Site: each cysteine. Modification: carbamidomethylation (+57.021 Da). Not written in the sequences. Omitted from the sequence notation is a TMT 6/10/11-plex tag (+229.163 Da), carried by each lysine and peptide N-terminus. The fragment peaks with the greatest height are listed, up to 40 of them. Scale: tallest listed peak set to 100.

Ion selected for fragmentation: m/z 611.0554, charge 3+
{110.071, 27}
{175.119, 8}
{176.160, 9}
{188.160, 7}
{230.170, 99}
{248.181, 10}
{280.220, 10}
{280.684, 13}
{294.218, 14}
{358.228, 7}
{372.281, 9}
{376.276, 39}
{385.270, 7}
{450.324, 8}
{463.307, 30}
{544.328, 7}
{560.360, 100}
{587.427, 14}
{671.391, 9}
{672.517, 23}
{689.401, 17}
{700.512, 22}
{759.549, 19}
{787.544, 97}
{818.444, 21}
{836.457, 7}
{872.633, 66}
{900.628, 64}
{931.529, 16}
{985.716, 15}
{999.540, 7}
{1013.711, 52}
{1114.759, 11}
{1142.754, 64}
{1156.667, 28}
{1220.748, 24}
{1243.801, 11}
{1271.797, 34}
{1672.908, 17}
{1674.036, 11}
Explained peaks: 376.276 is y(1) +K | 463.307 is y(2) +S | 560.360 is y(3) +P | 280.684 is y(3)++ | 689.401 is y(4) +E | 818.444 is y(5) +E | 931.529 is y(6) +L | 587.427 is b(1) +K | 294.218 is b(1)++ | 700.512 is b(2) +I | 787.544 is b(3) +S | 900.628 is b(4) +I | 1013.711 is b(5) +L | 1142.754 is b(6) +E | 1271.797 is b(7) +E | 671.391 is y(4)-H2O | 385.270 is b(3)-H2O++ | 672.517 is a(2) | 759.549 is a(3) | 872.633 is a(4) | 985.716 is a(5) | 1114.759 is a(6) | 1243.801 is a(7) | 230.170 is cleaved tag
Assignment: KISILEEPSK
Estimated probability: 99%
Mods: only the fixed ones | Elemental formula: C75[13C]12H150N15[15N]3O23 | Theoretical neutral mass: 1830.1435 Da | Bond coverage: 9 of 9 | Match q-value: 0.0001 | Protein: SPATS2-like protein (SPATS2L, Q9NUQ6) | Location: 133-142 | Taxon: Homo sapiens

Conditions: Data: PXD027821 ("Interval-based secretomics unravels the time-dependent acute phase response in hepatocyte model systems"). Sample origin: Homo sapiens. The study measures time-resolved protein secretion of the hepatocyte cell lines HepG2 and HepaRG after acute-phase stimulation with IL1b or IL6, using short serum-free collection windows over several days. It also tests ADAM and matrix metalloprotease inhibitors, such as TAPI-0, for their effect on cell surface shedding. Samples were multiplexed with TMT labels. Experimental condition: material: secretome (cell culture supernatant). Proteolysis was carried out with trypsin. Instrument for these spectra: Q Exactive.